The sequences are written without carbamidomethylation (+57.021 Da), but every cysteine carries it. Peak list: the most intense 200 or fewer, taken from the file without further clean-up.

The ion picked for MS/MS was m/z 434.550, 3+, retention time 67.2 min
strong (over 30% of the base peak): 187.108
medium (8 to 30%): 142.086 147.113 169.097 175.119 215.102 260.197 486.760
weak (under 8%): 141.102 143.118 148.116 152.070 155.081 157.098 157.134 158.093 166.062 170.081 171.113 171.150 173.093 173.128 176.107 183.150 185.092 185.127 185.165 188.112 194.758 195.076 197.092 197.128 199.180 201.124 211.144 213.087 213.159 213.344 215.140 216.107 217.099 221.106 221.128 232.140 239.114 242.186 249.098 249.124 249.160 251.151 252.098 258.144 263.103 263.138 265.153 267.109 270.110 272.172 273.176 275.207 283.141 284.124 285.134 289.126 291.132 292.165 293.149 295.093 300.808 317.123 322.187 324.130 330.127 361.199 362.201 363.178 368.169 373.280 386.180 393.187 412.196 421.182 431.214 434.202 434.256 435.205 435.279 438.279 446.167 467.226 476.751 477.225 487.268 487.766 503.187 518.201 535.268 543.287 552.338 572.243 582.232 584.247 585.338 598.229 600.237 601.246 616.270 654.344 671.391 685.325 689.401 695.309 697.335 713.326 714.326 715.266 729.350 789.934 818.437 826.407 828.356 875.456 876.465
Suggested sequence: DVDPGEH[Oxidation]YIIK (possible)
Peak annotations: 147.113 y(1), 148.116 y(1) M+1, 155.081 internal PG, 185.092 internal DP-CO, 187.108 a(2), 188.112 a(2) M+1, 197.092 b(2)-H2O, 213.087 internal DP, 215.102 b(2), 216.107 b(2) M+1, 242.186 y(2)-H2O, 260.197 y(2), 270.110 internal DPG, 284.124 internal PGE, 317.123 internal H[Oxidation]Y, 330.127 b(3), 373.280 y(3), 446.167 internal EH[Oxidation]Y, 486.760 y(8)++, 503.187 internal GEH[Oxidation]Y, 535.268 y(9)-H2O++, 600.237 internal PGEH[Oxidation]Y, 601.246 internal PGEH[Oxidation]Y M+1, 689.401 y(5), 713.326 internal PGEH[Oxidation]YI, 714.326 internal PGEH[Oxidation]YI M+1, 818.437 y(6), 875.456 y(7), 876.465 y(7) M+1

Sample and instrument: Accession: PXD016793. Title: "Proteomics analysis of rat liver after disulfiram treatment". The sample was obtained from Rattus norvegicus. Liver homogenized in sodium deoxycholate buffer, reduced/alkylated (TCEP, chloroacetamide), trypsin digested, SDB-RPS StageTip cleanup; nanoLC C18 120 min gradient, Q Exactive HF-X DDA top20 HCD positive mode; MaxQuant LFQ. Sample conditions: strain: Sprague-Dawley; material: liver; treatment: disulfiram; dose: 100 mg/kg body weight; medium: standard diet; time: 12 weeks. Enzymatic digestion was performed using trypsin. Frag. method: HCD.